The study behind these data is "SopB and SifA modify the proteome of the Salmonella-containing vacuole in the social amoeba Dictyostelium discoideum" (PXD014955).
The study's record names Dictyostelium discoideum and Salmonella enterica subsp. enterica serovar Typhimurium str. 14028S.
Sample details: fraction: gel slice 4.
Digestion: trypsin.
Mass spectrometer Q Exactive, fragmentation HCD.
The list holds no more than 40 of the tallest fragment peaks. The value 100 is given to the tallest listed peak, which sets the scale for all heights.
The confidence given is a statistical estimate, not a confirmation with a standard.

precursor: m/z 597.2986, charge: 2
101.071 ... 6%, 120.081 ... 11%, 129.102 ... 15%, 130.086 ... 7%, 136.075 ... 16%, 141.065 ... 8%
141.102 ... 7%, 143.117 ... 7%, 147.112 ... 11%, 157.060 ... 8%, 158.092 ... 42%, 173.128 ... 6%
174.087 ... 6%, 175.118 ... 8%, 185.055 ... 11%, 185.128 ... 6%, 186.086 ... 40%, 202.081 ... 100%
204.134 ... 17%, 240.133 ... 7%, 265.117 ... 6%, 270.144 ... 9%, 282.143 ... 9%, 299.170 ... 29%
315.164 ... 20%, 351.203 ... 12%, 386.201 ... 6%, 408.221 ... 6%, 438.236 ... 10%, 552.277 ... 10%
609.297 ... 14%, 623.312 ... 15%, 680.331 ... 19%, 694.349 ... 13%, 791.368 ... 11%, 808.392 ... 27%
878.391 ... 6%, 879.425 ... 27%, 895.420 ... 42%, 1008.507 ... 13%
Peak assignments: y1 147.112, y3 408.221, y5 609.297, y6 680.331, y7 808.392, y8 895.420, y9 1008.507, b2 186.086, b3 299.170, b4 386.201, y1-H2O 129.102, y1-NH3 130.086, y7-NH3 791.368, y8-NH3 878.391, b3-NH3 282.143, a2 158.092, SN-CO internal 174.087, AL internal 185.128, SN internal 202.081, immonium Q 101.071, immonium F 120.081
Best match: NALSQASNNFK
Posterior probability: 99%
Next best: none
Mass error: -0.8 ppm
Share of listed intensity explained: 66%
Bond coverage: 7 of 10
From protein: Aspartate--tRNA ligase, mitochondrial (maspS, Q55C99)
Position in protein: 403-413
Neutral mass: 1192.583 Da